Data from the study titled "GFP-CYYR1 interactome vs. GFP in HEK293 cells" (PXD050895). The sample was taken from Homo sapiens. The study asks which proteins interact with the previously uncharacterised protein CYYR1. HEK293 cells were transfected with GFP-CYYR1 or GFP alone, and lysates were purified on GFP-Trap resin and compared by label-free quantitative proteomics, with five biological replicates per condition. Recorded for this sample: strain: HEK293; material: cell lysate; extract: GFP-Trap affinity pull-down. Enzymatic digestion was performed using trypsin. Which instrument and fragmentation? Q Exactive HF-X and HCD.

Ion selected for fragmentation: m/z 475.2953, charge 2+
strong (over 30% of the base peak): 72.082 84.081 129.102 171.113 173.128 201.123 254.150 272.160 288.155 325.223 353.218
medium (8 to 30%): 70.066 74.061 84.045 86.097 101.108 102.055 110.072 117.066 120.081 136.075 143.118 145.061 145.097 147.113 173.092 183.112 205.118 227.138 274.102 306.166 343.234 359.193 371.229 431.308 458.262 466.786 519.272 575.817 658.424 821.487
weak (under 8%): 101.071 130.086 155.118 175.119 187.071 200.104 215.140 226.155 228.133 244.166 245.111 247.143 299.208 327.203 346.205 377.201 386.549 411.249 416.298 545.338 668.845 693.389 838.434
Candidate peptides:
  KYIEIRK (prob. 0.90)
Mods: none
Formula: C44H76N12O11
Calculated monoisotopic mass: 948.5757 Da
Explained intensity: 23%
Bonds covered: 5 of 6
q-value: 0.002
From protein: DNA-dependent protein kinase catalytic subunit (PRKDC, P78527)
Protein's organism: Homo sapiens
Fragment ions:
* 84.045 = immonium E-H2O
* 84.081 = immonium K-NH3
* 86.097 = immonium L/I
* 101.108 = a1
* 102.055 = immonium E
* 129.102 = y1-H2O
* 130.086 = y1-NH3
* 136.075 = immonium Y
* 147.113 = y1
* 411.249 = y6++
* 416.298 = y3
* 466.786 = precursor-NH3++
* 545.338 = y4
* 658.424 = y5
* 821.487 = y6